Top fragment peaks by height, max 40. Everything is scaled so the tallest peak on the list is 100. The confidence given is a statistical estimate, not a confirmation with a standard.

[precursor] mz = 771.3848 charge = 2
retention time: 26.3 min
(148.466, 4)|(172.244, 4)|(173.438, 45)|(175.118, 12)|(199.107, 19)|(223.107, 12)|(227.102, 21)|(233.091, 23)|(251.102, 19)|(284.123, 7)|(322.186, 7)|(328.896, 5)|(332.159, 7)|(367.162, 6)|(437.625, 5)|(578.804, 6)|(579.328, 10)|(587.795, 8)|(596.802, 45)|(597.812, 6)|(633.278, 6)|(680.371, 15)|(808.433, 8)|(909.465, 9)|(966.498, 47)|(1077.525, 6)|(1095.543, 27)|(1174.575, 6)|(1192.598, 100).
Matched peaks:
175.118 → y(1)
322.186 → y(2)
579.328 → y(5)
680.371 → y(6)
808.433 → y(7)
909.465 → y(8)
966.498 → y(9)
1095.543 → y(10)
1192.598 → y(11)
596.802 → y(11) 2+
251.102 → b(2)
633.278 → b(6)
1077.525 → y(10)-H2O
1174.575 → y(11)-H2O
587.795 → y(11)-H2O 2+
233.091 → b(2)-H2O
332.159 → b(3)-H2O
223.107 → a(2)
199.107 → int PE-CO
227.102 → int PE
284.123 → int PEG
Proposed sequence: YSVPEGTQTGTVFR (almost certain)
Molecular formula: C68H104N18O23 | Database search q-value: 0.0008 | Protein match: Chaperone protein DnaJ (dnaJ, Q182E7) | Residues: 305-318 | Protein's organism: Clostridioides difficile | Measured neutral mass: 1540.755 Da

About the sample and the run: Derived from Clostridioides difficile 630. The digest was prepared with trypsin. Mass spectrometer Orbitrap Fusion, fragmentation HCD.